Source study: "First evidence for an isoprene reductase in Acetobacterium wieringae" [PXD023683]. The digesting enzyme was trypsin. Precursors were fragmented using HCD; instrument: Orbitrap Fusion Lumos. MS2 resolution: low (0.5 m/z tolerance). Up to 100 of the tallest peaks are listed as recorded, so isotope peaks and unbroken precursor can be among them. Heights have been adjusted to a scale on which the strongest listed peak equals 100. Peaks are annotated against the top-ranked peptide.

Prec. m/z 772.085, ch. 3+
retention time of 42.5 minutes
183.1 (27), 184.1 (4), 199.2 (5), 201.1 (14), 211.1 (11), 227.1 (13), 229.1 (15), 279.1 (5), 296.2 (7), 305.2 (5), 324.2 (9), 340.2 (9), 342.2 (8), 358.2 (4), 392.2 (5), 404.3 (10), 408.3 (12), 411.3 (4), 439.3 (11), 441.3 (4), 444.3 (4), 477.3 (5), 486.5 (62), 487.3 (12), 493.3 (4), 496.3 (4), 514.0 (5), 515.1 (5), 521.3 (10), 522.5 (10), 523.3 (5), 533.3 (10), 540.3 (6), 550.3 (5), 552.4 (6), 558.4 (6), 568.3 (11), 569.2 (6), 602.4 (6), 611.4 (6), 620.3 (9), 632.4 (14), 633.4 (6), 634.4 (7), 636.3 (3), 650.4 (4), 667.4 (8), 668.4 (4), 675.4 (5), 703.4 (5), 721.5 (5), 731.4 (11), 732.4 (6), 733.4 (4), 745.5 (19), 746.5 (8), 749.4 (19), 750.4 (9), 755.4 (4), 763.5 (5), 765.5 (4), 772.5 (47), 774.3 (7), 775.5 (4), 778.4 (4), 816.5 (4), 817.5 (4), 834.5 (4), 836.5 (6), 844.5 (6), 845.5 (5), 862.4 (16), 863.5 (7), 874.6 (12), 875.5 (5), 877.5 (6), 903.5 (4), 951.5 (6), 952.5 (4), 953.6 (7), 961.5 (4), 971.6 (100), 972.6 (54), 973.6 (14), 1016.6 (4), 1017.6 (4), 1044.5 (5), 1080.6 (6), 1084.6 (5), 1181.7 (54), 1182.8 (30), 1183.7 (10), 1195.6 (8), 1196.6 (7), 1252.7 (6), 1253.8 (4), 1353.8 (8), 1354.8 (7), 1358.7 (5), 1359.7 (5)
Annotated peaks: 305.2: y3 | 404.3: y4 | 533.3: y5 | 632.4: y6 | 745.5: y7 | 874.6: y8 | 971.6: y9 | 486.5: y9++ | 1181.7: y11 | 1252.7: y12 | 1353.8: y13 | 229.1: b2 | 342.2: b3 | 620.3: b5 | 749.4: b6 | 862.4: b7 | 961.5: b8 | 953.6: y9-H2O | 211.1: b2-H2O | 324.2: b3-H2O | 602.4: b5-H2O | 731.4: b6-H2O | 844.5: b7-H2O | 1044.5: b9-H2O | 201.1: a2 | 633.4: y6 iso1 | 732.4: b6-H2O iso1 | 746.5: y7 iso1 | 750.4: b6 iso1 | 863.5: b7 iso1 | 875.5: y8 iso1 | 972.6: y9 iso1 | 1182.8: y11 iso1 | 1253.8: y12 iso1 | 1354.8: y13 iso1
Candidates, best first:
- EVIYDEIVTAPIPEIVEVGTK | 99%
Theoretical neutral mass: 2313.2355 Da
Share of listed intensity explained: 56%
Cleavages seen: 15 of 20
Residues the ladder does not order: E1-V2, Y4-D5, P11-I12, G19-K21